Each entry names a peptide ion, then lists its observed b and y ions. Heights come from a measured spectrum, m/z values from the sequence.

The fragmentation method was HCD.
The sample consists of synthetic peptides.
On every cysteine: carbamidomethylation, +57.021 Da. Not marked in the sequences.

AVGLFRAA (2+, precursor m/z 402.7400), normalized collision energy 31
171.113 15 b2
228.134 4 b3
317.193 2 y3
464.262 18 y4
577.346 7 y5
634.367 100 y6
733.436 3 y7

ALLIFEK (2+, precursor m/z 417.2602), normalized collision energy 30
147.113 19 y1
185.128 44 b2
276.155 27 y2
298.213 7 b3
423.224 73 y3
536.308 50 y4
649.392 100 y5
762.476 9 y6

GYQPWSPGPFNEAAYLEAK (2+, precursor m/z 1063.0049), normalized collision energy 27
147.113 2 y1
218.150 7 y2
221.092 9 b2
347.193 5 y3
349.151 12 b3
446.203 5 b4
460.277 6 y4
623.340 5 y5
626.814 2 y11++
632.283 4 b5
655.325 2 y12++
694.377 4 y6
703.851 31 y13++
719.315 20 b6
747.367 19 y14++
765.414 4 y7
816.367 1 b7
840.407 2 y15++
888.933 71 y16++
894.457 2 y8
952.963 5 y17++
1008.500 3 y9
1034.494 1 y18++
1155.568 1 y10
1252.621 8 y11
1309.642 11 y12
1406.695 100 y13
1493.727 29 y14
1679.806 4 y15
1776.859 15 y16

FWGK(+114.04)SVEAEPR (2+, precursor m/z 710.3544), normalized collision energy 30
175.119 4 y1
272.172 44 y2
334.155 25 b2
391.176 5 b3
401.214 6 y3
472.251 14 y4
515.270 9 y8++
543.781 15 y9++
601.294 23 y5
633.314 10 b4
636.820 19 y10++
700.362 19 y6
720.346 3 b5
787.394 77 y7
819.415 3 b6
948.457 3 b7
1019.495 2 b8
1029.532 16 y8
1086.554 100 y9
1148.537 4 b9
1272.633 1 y10